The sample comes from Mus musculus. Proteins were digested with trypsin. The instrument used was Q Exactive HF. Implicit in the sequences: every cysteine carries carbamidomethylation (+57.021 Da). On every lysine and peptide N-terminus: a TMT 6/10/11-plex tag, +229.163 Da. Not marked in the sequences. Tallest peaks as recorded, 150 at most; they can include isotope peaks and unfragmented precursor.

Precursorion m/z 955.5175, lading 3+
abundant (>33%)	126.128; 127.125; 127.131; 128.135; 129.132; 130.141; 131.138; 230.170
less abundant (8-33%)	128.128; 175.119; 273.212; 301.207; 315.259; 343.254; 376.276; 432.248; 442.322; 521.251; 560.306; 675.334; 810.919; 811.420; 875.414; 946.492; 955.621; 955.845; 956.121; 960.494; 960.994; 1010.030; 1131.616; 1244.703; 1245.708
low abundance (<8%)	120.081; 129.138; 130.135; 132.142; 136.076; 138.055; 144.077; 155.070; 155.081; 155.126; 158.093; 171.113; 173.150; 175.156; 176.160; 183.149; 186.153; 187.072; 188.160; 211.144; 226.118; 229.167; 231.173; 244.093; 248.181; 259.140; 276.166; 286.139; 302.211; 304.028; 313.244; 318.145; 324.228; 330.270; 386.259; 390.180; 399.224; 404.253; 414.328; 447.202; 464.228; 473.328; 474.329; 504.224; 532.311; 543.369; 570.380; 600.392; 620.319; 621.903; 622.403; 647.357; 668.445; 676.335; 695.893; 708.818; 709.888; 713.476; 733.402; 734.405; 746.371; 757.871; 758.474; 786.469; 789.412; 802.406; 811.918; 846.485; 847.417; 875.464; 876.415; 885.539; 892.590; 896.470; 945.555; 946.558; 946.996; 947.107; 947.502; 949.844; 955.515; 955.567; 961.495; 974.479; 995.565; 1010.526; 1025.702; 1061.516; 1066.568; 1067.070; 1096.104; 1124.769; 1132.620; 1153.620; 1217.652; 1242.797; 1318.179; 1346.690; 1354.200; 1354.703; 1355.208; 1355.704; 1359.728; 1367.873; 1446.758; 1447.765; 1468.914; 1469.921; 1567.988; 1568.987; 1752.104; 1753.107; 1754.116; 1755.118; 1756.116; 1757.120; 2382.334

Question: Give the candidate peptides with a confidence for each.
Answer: AMQDAEVSKSDIGEVILVGGMTR
Confidence in the match: 0.99
Also possible: none close

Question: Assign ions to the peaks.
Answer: 126.13 -> reporter ion, 127.13 -> reporter ion, 127.13 -> reporter ion, 128.13 -> reporter ion, 128.14 -> reporter ion, 129.13 -> reporter ion, 129.14 -> reporter ion, 130.14 -> reporter ion, 130.14 -> reporter ion, 131.14 -> reporter ion, 132.14 -> reporter ion isotope, 158.09 -> y1-NH3, 171.11 -> internal IG, 175.12 -> y1, 187.07 -> internal DA, 230.17 -> whole tag, 231.17 -> whole tag isotope, 244.09 -> internal QD, 259.14 -> y2-NH3, 273.21 -> a1, 276.17 -> y2, 286.14 -> internal DIG, 301.21 -> b1, 302.21 -> b1 isotope, 390.18 -> y3-NH3, 399.22 -> internal IGEV, 404.25 -> a2, 432.25 -> b2, 447.20 -> y4-NH3, 464.23 -> y4, 504.22 -> y5-NH3, 521.25 -> y5, 532.31 -> a3, 560.31 -> b3, 620.32 -> y6, 647.36 -> internal SKSD, 675.33 -> b4, 676.34 -> b4 isotope, 709.89 -> b9++, 733.40 -> y7, 734.41 -> y7 isotope, 746.37 -> b5, 802.41 -> b11-NH3++, 810.92 -> b11++, 811.42 -> b11++ isotope, 811.92 -> b11++ 2nd isotope, 846.49 -> y8, 847.42 -> a6, 875.41 -> b6, 876.42 -> b6 isotope, 945.56 -> y9, 946.49 -> a7, 946.56 -> y9 isotope, 949.84 -> prec-NH3+++, 955.52 -> prec+++, 955.85 -> prec+++ isotope, 960.49 -> b14++, 960.99 -> b14++ isotope, 961.50 -> b14++ 2nd isotope, 974.48 -> b7, 995.57 -> y17++, 1010.03 -> b15++, 1010.53 -> b15++ isotope, 1061.52 -> b8, 1066.57 -> b16++, 1067.07 -> b16++ isotope, 1131.62 -> y11, 1132.62 -> y11 isotope, 1244.70 -> y12, 1245.71 -> y12 isotope, 1359.73 -> y13, 1446.76 -> y14, 1447.77 -> y14 isotope

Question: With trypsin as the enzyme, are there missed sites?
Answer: Cleavage was missed after K9, for a total of 1.

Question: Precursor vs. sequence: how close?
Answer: Theoretical m/z = 955.5136, thus error = +4.1 ppm.